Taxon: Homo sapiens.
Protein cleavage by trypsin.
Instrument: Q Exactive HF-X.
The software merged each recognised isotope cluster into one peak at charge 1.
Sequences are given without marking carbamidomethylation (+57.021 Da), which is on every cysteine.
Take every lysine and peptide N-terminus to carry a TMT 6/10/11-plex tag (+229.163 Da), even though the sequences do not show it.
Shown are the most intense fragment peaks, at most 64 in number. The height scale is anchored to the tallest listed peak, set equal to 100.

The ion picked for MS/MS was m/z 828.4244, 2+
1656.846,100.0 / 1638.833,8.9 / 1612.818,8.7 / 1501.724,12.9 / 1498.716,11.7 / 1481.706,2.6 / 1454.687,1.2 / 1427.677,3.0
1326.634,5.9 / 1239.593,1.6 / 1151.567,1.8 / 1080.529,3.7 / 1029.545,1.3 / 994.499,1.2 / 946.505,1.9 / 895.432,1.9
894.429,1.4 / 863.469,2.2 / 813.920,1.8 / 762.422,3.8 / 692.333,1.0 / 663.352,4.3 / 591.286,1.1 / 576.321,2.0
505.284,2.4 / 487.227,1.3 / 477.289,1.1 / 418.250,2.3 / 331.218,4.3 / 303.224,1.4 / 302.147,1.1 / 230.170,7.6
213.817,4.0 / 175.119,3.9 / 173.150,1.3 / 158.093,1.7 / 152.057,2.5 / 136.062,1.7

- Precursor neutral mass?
  That works out to 1654.834 Da: (m/z − 1.00728) × 2.

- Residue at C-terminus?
  Arginine (R).

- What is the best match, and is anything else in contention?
  TSSASVTTTSNASGR 0.99

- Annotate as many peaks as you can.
  158.093 -> y1-NH3 | 175.119 -> y1 | 230.170 -> whole tag | 302.147 -> y3-NH3 | 303.224 -> a1 | 331.218 -> b1 | 418.250 -> b2 | 477.289 -> a3 | 487.227 -> y5-NH3 | 505.284 -> b3 | 576.321 -> b4 | 591.286 -> y6 | 663.352 -> b5 | 692.333 -> y7 | 762.422 -> b6 | 863.469 -> b7 | 894.429 -> y9 | 946.505 -> b8-H2O | 1080.529 -> y11 | 1151.567 -> y12

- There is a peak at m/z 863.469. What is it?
  The peak at m/z 863.469 belongs to b7, i.e. the first 7 residues (TSSASVT), charge 1+.

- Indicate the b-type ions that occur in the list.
  b1, b2, b3, b4, b5, b6 and b7.

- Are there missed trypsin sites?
  No missed sites.